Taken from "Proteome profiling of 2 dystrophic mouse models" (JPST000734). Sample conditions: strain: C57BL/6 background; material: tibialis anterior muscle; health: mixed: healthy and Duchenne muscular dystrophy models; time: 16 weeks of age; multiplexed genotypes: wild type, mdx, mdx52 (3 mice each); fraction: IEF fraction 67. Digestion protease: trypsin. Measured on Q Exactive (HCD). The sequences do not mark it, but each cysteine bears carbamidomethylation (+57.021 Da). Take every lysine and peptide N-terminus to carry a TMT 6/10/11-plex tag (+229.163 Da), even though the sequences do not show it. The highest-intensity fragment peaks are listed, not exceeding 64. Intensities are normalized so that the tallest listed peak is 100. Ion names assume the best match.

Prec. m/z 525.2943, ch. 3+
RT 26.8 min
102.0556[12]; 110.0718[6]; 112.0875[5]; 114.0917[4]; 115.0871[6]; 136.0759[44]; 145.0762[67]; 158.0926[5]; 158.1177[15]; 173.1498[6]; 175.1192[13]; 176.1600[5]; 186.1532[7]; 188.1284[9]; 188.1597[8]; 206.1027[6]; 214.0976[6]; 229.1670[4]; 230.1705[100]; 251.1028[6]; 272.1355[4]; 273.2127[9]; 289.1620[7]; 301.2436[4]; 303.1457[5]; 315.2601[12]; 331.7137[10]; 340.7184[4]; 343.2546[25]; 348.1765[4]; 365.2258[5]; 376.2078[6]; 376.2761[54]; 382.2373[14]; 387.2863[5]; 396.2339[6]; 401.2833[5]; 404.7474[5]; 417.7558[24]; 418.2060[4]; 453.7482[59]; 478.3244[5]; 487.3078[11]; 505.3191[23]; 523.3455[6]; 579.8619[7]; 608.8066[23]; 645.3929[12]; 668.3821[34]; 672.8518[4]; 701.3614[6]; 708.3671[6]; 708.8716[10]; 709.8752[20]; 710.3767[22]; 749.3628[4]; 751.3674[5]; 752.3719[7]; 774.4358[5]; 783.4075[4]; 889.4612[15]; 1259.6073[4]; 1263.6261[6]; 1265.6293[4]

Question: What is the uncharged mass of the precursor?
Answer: Computed: 1572.861 Da. Method: (m/z − 1.00728) × 3.

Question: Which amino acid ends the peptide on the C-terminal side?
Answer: Lysine, K.

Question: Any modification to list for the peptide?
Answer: Yes. Modification(s): deamidation on N5.

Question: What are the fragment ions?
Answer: {"y1": 376.2761, "y2": 505.3191, "y3": 668.3821, "y4": 783.4075, "b1": 343.2546, "b3^2": 331.7137, "b4^2": 396.2339, "b5^2": 453.7482, "y2-18": 487.3078, "b3-17": 645.3929, "b4-17": 774.4358, "b5-17": 889.4612, "a1": 315.2601, "a2": 478.3244, "immonium E": 102.0556, "immonium R-17": 112.0875, "immonium Y": 136.0759, "whole tag": 230.1705}

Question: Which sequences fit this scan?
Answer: LYREN[+0.9840]YEK
Match probability: 99%

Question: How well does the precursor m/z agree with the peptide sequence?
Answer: The error is +3.6 ppm, given a calculated m/z of 525.2924.